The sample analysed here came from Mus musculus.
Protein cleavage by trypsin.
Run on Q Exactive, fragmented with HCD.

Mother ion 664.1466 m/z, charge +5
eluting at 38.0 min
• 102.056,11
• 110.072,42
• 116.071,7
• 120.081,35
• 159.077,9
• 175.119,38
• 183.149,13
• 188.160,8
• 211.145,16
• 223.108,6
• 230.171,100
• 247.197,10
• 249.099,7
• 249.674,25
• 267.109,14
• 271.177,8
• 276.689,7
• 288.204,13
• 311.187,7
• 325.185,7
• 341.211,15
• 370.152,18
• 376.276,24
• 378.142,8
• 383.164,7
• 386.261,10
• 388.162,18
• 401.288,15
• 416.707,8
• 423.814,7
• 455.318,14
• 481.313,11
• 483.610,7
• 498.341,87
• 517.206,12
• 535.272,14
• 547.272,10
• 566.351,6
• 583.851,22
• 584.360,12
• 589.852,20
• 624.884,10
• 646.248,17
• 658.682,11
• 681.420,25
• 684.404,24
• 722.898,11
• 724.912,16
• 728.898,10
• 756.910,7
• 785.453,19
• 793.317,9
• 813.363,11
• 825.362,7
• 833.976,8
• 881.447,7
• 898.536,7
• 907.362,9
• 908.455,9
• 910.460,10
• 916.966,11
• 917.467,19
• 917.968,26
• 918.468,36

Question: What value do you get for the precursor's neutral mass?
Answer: Multiplying (m/z − 1.00728) by 5 gives a neutral mass of 3315.697 Da.

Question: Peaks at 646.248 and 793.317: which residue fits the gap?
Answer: Gap of 147.069 observed, consistent with residue mass 147.068 for phenylalanine (F).

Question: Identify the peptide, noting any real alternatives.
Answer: SYHEEFNPPK[TMT6plex]EPM[Oxidation]K[TMT6plex]DDITGEPLIR (0.90)

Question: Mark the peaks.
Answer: 102.056 E immonium; 110.072 H immonium; 120.081 F immonium; 175.119 y1; 223.108 a2; 230.171 tag ion; 249.674 y4++; 271.177 y2-NH3; 288.204 y2; 370.152 b3-H2O; 388.162 b3; 401.288 y3; 481.313 y4-NH3; 498.341 y4; 517.206 b4; 566.351 int PK[TMT6plex]E-H2O; 584.360 int PK[TMT6plex]E; 646.248 b5; 684.404 y6; 785.453 y7; 793.317 b6; 898.536 y8; 907.362 b7

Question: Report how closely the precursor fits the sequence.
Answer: Since the calculated m/z is 664.1443, the error works out to +3.5 ppm.

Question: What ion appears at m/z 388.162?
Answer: The ion b3 gives the peak at m/z 388.162; it corresponds to the first 3 residues (SYH), charge 1+.

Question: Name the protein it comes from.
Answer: Adenylate kinase 2, mitochondrial (Ak2, Q9WTP6), residues 151 to 174.

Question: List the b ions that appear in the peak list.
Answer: b3, b4, b5, b6 and b7.